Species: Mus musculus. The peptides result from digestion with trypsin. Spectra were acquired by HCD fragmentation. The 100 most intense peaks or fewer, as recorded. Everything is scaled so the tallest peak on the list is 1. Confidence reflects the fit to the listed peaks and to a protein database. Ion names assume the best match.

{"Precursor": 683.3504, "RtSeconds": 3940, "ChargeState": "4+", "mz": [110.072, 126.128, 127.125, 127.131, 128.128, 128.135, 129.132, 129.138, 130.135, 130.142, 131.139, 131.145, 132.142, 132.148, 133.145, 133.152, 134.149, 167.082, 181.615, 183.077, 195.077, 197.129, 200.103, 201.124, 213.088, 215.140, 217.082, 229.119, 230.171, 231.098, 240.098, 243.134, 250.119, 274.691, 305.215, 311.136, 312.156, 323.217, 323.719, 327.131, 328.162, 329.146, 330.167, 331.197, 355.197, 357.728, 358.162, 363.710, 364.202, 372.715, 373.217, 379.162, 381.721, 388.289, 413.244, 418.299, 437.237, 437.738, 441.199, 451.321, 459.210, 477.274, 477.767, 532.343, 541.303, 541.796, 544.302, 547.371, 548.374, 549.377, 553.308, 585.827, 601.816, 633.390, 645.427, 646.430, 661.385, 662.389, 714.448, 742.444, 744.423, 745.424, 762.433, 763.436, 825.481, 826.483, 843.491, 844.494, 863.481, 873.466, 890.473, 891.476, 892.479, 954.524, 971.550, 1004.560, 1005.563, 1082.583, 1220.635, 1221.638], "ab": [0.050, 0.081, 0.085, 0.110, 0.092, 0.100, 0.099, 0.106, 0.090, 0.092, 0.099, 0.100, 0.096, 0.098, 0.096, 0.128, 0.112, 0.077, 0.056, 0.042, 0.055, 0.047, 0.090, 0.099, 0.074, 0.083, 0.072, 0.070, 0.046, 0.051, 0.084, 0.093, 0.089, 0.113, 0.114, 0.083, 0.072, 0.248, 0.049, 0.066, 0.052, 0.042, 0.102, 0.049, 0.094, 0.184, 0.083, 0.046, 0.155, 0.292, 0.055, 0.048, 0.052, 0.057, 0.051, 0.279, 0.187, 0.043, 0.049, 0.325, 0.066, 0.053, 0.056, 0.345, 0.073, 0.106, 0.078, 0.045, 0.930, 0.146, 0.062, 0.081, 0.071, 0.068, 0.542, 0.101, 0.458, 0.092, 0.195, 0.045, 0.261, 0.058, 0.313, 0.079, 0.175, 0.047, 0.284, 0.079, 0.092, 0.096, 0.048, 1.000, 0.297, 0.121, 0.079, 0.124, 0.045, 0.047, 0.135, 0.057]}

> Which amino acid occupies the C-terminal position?
Lysine, i.e. K.

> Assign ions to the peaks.
* 451.321 = y1
* 548.374 = y2
* 274.691 = y2(2+)
* 645.427 = y3
* 323.217 = y3(2+)
* 418.299 = b1
* 532.343 = b2
* 661.385 = b3
* 762.433 = b4
* 891.476 = b5
* 1004.560 = b6
* 1220.635 = b8
* 714.448 = y4-H3PO4
* 357.728 = y4-H3PO4(2+)
* 843.491 = y5-H3PO4
* 971.550 = y6-H3PO4
* 585.827 = y8-H3PO4(2+)
* 744.423 = b4-H2O
* 873.466 = b5-H2O
* 633.390 = a3
* 863.481 = a5
* 197.129 = internal LT-H2O
* 200.103 = internal AQ
* 201.124 = internal DL-CO
* 213.088 = internal ET-H2O
* 215.140 = internal LT
* 217.082 = internal TD
* 229.119 = internal DL
* 231.098 = internal ET
* 243.134 = internal EL
* 311.136 = internal EAQ-H2O
* 312.156 = internal LTD-H2O
* 328.162 = internal AQQ
* 329.146 = internal EAQ
* 330.167 = internal LTD
* 358.162 = internal DLE
* 459.210 = internal ELTD
* 305.215 = tag ion
* 126.128 = reporter
* 127.125 = reporter
* 127.131 = reporter
* 128.128 = reporter
* 128.135 = reporter
* 129.132 = reporter
* 129.138 = reporter
* 130.135 = reporter
* 130.142 = reporter
* 131.139 = reporter
* 131.145 = reporter
* 132.142 = reporter
* 132.148 = reporter
* 133.145 = reporter
* 133.152 = reporter
* 134.149 = reporter
* 323.719 = y3(2+)+i
* 549.377 = y2+i
* 646.430 = y3+i
* 662.389 = b3+i
* 745.424 = b4-H2O+i
* 763.436 = b4+i
* 844.494 = y5-H3PO4+i
* 892.479 = b5+i
* 1005.563 = b6+i
* 1221.638 = b8+i

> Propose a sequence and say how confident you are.
[TMTpro]-LNETELTDLEAQQES[Phospho]PPK[TMTpro] (0.99)

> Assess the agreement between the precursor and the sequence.
The calculated m/z equals 683.3487; accordingly, the error equals +2.5 ppm.

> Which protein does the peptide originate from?
Zinc transporter ZIP10 (Slc39a10, Q6P5F6), residues 579 to 596.

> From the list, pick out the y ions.
y1, y2 and y3.